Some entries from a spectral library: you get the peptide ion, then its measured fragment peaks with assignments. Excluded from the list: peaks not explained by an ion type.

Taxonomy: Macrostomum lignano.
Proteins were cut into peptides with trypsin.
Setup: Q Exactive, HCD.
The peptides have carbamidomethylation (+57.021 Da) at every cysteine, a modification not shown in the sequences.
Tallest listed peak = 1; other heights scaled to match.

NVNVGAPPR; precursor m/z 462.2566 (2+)
112.087,0.06 (immonium R-NH3)
158.092,0.06 (y1-NH3)
175.119,0.27 (y1)
186.124,1.00 (a2)
214.118,0.45 (b2)
328.161,0.15 (b3)
352.197,0.20 (y3-NH3)
369.224,0.19 (y3)
440.262,0.05 (y4)
497.283,0.60 (y5)
596.351,0.16 (y6)
693.366,0.07 (y7-NH3)
710.393,0.49 (y7)
Confidence: 99%

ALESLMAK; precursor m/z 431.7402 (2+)
102.055,0.06 (immonium E)
104.053,0.07 (immonium M)
129.102,0.14 (y1-H2O)
130.086,0.06 (y1-NH3)
147.113,0.12 (y1)
157.134,1.00 (a2)
185.129,0.22 (b2)
200.140,0.04 (y2-H2O)
201.124,0.08 (y2-NH3)
218.150,0.21 (y2)
312.155,0.13 (internal LES-H2O)
330.166,0.15 (internal LES)
332.164,0.04 (y3-NH3)
349.190,0.17 (y3)
462.275,0.05 (y4)
549.307,0.20 (y5)
660.338,0.12 (y6-H2O)
678.350,0.43 (y6)
Confidence: 99%

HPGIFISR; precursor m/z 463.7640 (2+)
110.072,1.00 (immonium H)
112.088,0.04 (immonium R-NH3)
120.081,0.16 (immonium F)
155.082,0.11 (internal PG)
158.092,0.07 (y1-NH3)
173.129,0.05 (internal IS-CO)
175.119,0.27 (y1)
201.124,0.02 (internal IS)
235.119,0.27 (b2)
245.125,0.04 (y2-NH3)
262.151,0.02 (y2)
268.165,0.05 (internal PGI)
274.130,0.13 (b3-H2O)
375.236,0.03 (y3)
395.234,0.05 (y7²⁺)
415.235,0.03 (internal PGIF)
454.759,0.25 (precursor-H2O²⁺)
522.304,0.12 (y4)
534.283,0.03 (b5-H2O)
635.388,0.09 (y5)
692.410,0.26 (y6)
772.438,0.02 (y7-NH3)
789.463,0.38 (y7)
Confidence: 99%

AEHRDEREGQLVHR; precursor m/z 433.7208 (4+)
101.071,0.15 (immonium Q)
102.055,0.20 (immonium E)
110.072,0.53 (immonium H)
112.087,0.10 (immonium R-NH3)
156.593,0.19 (y2²⁺)
157.108,0.07 (y1-H2O)
158.092,0.07 (y1-NH3)
173.092,0.33 (a2)
175.119,1.00 (y1)
201.087,0.07 (b2)
206.126,0.07 (y3²⁺)
294.167,0.13 (y2-H2O)
295.152,0.11 (y2-NH3)
312.178,0.91 (y2)
375.203,0.07 (y9³⁺)
403.518,0.07 (b10³⁺)
409.195,0.09 (internal HRD)
411.246,0.48 (y3)
511.266,0.30 (y12³⁺)
524.332,0.10 (y4)
538.237,0.06 (internal EHRD)
540.744,0.12 (b9²⁺)
554.281,0.06 (y13³⁺)
562.305,0.12 (y9²⁺)
604.773,0.62 (b10²⁺)
609.274,0.24 (b5)
661.316,0.10 (b11²⁺)
661.817,0.10 (b11²⁺ iso1)
Confidence: 99%

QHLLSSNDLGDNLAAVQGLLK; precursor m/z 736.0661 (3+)
101.071,0.16 (a1)
110.072,0.21 (immonium H)
129.102,0.31 (y1-H2O)
130.086,0.15 (y1-NH3)
143.118,0.15 (internal LG-CO)
147.113,0.28 (y1)
171.113,0.12 (internal LG)
200.139,0.11 (internal NL-CO)
201.123,0.15 (internal LS)
202.082,0.10 (internal SN)
228.134,0.27 (internal NL)
229.118,0.10 (internal DL)
230.077,0.26 (internal ND)
248.114,0.11 (b2-H2O)
249.098,0.39 (b2-NH3)
260.197,0.28 (y2)
266.124,0.20 (b2)
285.156,0.11 (internal VQG)
286.140,0.10 (internal DLG)
287.098,0.11 (internal GDN)
299.171,0.15 (internal NLA)
362.182,0.33 (b3-NH3)
379.209,0.33 (b3)
430.302,0.34 (y4)
439.210,0.10 (b8-H2O²⁺)
448.216,0.13 (b8²⁺)
474.282,0.12 (b4-H2O)
475.263,0.17 (b4-NH3)
492.292,0.20 (b4)
541.335,0.13 (y5-NH3)
558.360,0.25 (y5)
657.429,0.36 (y6)
728.465,0.58 (y7)
799.502,1.00 (y8)
877.417,0.17 (b8-H2O)
878.404,0.23 (b8-NH3)
895.424,0.26 (b8)
912.584,0.12 (y9)
1008.506,0.15 (b9)
1198.672,0.10 (y12)
1199.674,0.12 (y12 iso1)
1277.566,0.11 (b12-NH3)
Confidence: 99%

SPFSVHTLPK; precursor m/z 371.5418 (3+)
110.072,0.65 (immonium H)
120.081,1.00 (immonium F)
129.103,0.57 (y1-H2O)
130.087,0.22 (y1-NH3)
147.113,0.41 (y1)
157.097,0.67 (a2)
185.092,0.14 (b2)
221.138,0.12 (y4-NH3²⁺)
226.155,0.19 (y2-H2O)
244.166,0.73 (y2)
298.182,0.18 (y5²⁺)
314.150,0.05 (b3-H2O)
332.160,0.12 (b3)
334.186,0.05 (internal HTL-H2O)
342.531,0.05 (y9³⁺)
352.197,0.09 (internal HTL)
357.250,0.10 (y3)
391.232,0.12 (y7²⁺)
425.213,0.04 (internal SVHT)
455.760,0.05 (y8-H2O²⁺)
458.299,0.16 (y4)
464.766,0.12 (y8²⁺)
577.344,0.08 (y5-H2O)
595.359,0.16 (y5)
694.422,0.08 (y6)
781.455,0.10 (y7)
Confidence: 99%